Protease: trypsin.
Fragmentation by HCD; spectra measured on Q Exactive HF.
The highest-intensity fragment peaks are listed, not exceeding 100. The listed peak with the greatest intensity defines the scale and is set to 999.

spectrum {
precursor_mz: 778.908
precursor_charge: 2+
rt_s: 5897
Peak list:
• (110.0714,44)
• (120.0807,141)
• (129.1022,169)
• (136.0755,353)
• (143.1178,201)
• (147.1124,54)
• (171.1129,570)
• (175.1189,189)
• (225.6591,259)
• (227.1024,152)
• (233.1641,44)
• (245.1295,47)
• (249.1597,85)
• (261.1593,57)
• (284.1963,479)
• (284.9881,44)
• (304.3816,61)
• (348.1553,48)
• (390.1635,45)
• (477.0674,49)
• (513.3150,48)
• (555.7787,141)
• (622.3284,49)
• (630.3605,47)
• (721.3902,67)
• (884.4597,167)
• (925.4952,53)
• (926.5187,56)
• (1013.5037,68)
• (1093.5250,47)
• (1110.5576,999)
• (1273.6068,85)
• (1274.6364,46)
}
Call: AVLYPEYVQTFAR
Probability: 0.99
Modified residues: none
Chemical formula: C74H109N17O20
Calculated mass: 1555.8035 Da
Intensity explained: 76%
Bond coverage: 8 of 12
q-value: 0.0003
Neutral mass: 1555.801 Da
Order not shown by the fragments: A1-V2, Q9-A12
Explained peaks:
- 175.1189: y1
- 622.3284: y5
- 721.3902: y6
- 884.4597: y7
- 1013.5037: y8
- 1110.5576: y9
- 555.7787: y9++
- 1273.6068: y10
- 171.1129: b2
- 284.1963: b3
- 1093.5250: y9-NH3
- 143.1178: a2
- 227.1024: internal PE
- 390.1635: internal YPE
- 120.0807: F immonium
- 136.0755: Y immonium